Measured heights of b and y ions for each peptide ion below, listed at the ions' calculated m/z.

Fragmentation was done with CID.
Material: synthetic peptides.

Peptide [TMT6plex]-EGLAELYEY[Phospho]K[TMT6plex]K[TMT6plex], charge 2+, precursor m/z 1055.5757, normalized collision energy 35
359.213:11 [b1] 376.276:21 [y1] 416.234:12 [b2] 529.318:32 [b3] 600.355:30 [b4]
691.380:4 [y6^2] 729.398:66 [b5] 733.534:19 [y2] 755.902:4 [y7^2] 791.420:8 [y8^2]
842.482:57 [b6] 847.962:4 [y9^2] 867.941:18 [b10^2] 876.473:59 [y10^2] 976.563:85 [y3]
1005.545:100 [b7] 1105.606:9 [y4] 1134.588:37 [b8] 1268.669:53 [y5] 1377.618:11 [b9]
1381.753:43 [y6] 1510.796:6 [y7] 1581.833:18 [y8] 1694.917:2 [y9] 1734.876:14 [b10]
1751.938:17 [y10]

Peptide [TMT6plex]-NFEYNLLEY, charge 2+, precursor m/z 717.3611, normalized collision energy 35
311.124:21 [y2] 344.213:3 [b1] 424.208:15 [y3] 491.282:5 [b2] 537.292:5 [y4]
620.324:13 [b3] 651.335:8 [y5] 783.387:15 [b4] 814.398:5 [y6] 897.430:33 [b5]
1010.514:87 [b6] 1090.509:5 [y8] 1123.599:100 [b7] 1252.641:8 [b8]

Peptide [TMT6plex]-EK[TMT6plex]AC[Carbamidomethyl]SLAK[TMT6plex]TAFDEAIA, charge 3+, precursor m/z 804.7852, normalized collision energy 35
518.246:7 [y5] 574.331:13 [b6^2] 609.849:13 [b7^2] 633.351:27 [y10^2] 665.314:7 [y6]
733.409:13 [y12^2] 787.508:13 [b3] 788.478:27 [b8^2] 839.002:13 [b9^2] 874.521:13 [b10^2]
947.538:13 [b4] 1005.568:27 [b12^2] 1027.571:7 [y15^2] 1070.090:33 [b13^2] 1105.608:100 [b14^2]

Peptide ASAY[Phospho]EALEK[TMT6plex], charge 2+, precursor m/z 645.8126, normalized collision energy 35
230.114:11 [b3] 345.223:3 [y4^2] 376.276:99 [y1] 473.143:18 [b4] 505.318:100 [y2]
531.260:7 [y6^2] 566.778:18 [y7^2] 602.186:27 [b5] 610.294:10 [y8^2] 618.402:64 [y3]
673.223:18 [b6] 689.440:36 [y4] 786.307:44 [b7] 818.482:25 [y5] 915.350:41 [b8]
1061.512:8 [y6] 1132.549:9 [y7]